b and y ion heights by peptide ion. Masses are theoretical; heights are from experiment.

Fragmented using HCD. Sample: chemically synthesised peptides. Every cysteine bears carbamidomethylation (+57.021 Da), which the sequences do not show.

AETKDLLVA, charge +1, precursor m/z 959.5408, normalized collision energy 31
201.09 : 270 = b2;
302.13 : 100 = b3;
545.26 : 1000 = b5;
658.34 : 890 = b6;
771.42 : 620 = b7;
870.49 : 380 = b8

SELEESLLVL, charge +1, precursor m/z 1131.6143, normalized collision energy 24
330.17 : 20 = b3;
459.21 : 40 = b4;
544.37 : 10 = y5;
588.25 : 90 = b5;
675.28 : 120 = b6;
788.37 : 450 = b7;
901.45 : 1000 = b8;
1000.52 : 900 = b9

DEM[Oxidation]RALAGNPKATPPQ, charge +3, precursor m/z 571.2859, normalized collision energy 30
147.08 : 80 = y1;
244.13 : 460 = y2;
245.08 : 20 = b2;
310.13 : 30 = b5++;
341.18 : 440 = y3;
366.67 : 40 = b6++;
369.71 : 30 = y7++;
402.19 : 50 = b7++;
430.70 : 20 = b8++;
442.23 : 10 = y4;
487.72 : 40 = b9++;
536.25 : 30 = b10++;
548.21 : 10 = b4;
600.30 : 20 = b11++;
619.25 : 60 = b5;
635.81 : 130 = b12++;
686.34 : 1000 = b13++;
732.33 : 90 = b6;
734.86 : 80 = b14++;
738.41 : 80 = y7;
803.37 : 80 = b7;
860.39 : 60 = b8;
909.48 : 10 = y9;
974.44 : 170 = b9